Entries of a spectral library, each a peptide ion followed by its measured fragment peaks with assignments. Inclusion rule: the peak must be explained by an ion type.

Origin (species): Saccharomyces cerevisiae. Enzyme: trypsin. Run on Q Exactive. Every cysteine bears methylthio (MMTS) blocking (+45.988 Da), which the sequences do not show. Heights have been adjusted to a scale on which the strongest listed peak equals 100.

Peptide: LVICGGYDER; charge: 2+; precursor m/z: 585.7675
86.097(100) = L/I immonium
136.075(23) = Y immonium
175.118(15) = y1
185.164(80) = a2
213.159(41) = b2
235.093(11) = IC-CO internal
263.087(3) = IC internal
304.161(35) = y2
639.271(4) = y5
696.293(27) = y6
845.288(64) = y7
958.373(57) = y8
Confidence in the match: very strong